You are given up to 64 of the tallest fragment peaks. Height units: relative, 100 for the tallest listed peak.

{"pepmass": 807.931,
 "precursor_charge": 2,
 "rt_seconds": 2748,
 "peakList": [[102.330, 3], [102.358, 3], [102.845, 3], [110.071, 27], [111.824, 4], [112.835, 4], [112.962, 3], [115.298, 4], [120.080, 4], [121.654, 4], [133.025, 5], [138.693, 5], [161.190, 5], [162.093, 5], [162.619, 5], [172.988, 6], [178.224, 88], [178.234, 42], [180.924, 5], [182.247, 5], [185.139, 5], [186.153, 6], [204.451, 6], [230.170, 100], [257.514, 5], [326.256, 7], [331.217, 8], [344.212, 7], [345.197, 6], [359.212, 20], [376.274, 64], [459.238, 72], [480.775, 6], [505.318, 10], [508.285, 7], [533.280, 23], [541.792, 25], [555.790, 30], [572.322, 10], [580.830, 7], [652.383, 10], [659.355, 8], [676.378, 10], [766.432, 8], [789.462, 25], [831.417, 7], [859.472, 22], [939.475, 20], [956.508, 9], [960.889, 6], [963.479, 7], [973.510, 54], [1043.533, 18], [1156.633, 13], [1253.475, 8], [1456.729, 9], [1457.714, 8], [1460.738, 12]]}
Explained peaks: 376.274 [y1], 505.318 [y2], 652.383 [y3], 766.432 [y4], 956.508 [y5], 1043.533 [y6], 344.212 [b1], 459.238 [b2], 572.322 [b3], 659.355 [b4], 963.479 [b6], 939.475 [y5-NH3], 831.417 [b5-H2O], 120.080 [F immonium], 230.170 [cleaved tag]
Proposed peptides:
1) (tmt)-NDISW(kyn)NFEK(tmt) (confidence 0.90)
Elemental formula: C67[13C]8H113N15[15N]2O22; Bonds covered: 8 of 8; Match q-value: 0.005; Taxon: Rattus norvegicus; Precursor neutral mass: 1613.847 Da; Stretches of unproven order: none

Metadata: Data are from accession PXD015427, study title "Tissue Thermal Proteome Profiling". Source species: Rattus norvegicus. The protein sample was treated with trypsin for digestion. The spectra come from Q Exactive, and fragmentation was by HCD.